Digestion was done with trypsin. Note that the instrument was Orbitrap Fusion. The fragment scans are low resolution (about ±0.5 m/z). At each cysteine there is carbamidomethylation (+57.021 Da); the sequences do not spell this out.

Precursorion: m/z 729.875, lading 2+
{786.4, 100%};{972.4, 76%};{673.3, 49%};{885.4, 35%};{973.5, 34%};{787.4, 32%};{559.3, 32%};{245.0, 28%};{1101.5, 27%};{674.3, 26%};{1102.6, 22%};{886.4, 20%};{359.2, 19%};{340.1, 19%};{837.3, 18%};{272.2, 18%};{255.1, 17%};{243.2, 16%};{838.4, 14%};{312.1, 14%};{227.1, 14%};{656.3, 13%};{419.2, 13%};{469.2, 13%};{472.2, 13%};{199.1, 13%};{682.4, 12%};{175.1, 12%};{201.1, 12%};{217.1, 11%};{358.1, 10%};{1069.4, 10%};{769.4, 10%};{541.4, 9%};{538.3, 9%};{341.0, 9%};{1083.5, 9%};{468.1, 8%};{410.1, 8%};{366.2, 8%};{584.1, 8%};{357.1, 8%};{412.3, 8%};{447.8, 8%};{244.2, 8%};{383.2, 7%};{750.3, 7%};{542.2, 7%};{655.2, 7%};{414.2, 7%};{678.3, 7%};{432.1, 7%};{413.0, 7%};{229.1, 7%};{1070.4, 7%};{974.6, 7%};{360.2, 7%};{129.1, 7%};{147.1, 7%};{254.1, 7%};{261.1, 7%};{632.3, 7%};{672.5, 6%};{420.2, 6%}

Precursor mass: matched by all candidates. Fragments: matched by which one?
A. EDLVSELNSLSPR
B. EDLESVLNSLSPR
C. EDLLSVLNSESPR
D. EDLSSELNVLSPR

The peptide is EDLESVLNSLSPR (B). Matches among the b and y ions: 10 for A, 12 for B, 6 for C and 7 for D.

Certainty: very high
Annotation:
mz,ion
786.4,y7
972.4,y9
673.3,y6
885.4,y8
973.5,y9 iso1
787.4,y7 iso1
559.3,y5
245.0,b2
1101.5,y10
674.3,y6 iso1
1102.6,y10 iso1
886.4,y8 iso1
359.2,y3
340.1,b3-H2O
272.2,y2
255.1,y2-NH3
227.1,b2-H2O
469.2,b4-H2O
472.2,y4
175.1,y1
217.1,a2
358.1,b3
769.4,y7-NH3
541.4,y5-H2O
1083.5,b10-NH3 or y10-H2O
254.1,y2-H2O